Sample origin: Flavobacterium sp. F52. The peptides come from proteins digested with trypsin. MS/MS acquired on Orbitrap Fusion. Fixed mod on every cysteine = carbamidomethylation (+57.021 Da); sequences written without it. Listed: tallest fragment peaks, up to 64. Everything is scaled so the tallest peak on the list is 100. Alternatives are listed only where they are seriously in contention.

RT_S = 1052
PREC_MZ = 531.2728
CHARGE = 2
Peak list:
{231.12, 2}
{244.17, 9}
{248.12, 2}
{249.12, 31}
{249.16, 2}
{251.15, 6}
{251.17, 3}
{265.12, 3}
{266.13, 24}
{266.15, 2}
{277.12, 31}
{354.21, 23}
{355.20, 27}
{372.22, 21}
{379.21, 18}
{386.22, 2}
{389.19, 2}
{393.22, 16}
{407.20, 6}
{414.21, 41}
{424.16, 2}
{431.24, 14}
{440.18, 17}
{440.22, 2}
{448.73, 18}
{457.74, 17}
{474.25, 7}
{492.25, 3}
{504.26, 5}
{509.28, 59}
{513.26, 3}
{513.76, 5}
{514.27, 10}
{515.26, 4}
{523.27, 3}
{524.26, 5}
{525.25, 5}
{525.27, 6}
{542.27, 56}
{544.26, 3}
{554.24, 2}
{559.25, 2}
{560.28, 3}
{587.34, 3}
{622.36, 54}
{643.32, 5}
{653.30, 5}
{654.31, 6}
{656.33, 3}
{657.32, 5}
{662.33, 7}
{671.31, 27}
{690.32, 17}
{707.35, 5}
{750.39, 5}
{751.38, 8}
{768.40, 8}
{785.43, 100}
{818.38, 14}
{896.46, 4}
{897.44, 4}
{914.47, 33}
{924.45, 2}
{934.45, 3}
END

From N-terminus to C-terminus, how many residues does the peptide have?
Its length is 8 residues.

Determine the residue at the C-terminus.
Lysine, i.e. K.

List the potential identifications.
FEYLHQPK
Confidence: very high, 99%

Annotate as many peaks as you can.
y2+ at 244.17, a2+ at 249.12, int. LH at 251.15, int. HQ at 266.13, b2+ at 277.12, y3-H2O+ at 354.21, y3-NH3+ at 355.20, y3+ at 372.22, int. LHQ at 379.21, y6++ at 393.22, int. YLH at 414.21, b3+ at 440.18, y7-H2O++ at 448.73, y7++ at 457.74, y4-NH3+ at 492.25, y4+ at 509.28, int. YLHQ at 542.27, y5+ at 622.36, a5+ at 662.33, b5+ at 690.32, y6-NH3+ at 768.40, y6+ at 785.43, b6+ at 818.38, y7-H2O+ at 896.46, y7+ at 914.47

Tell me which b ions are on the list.
b2, b3, b5 and b6.

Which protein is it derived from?
Phosphomethylpyrimidine synthase (thiC, A0AAC9CY83, Flavobacterium anhuiense), residues 113 to 120.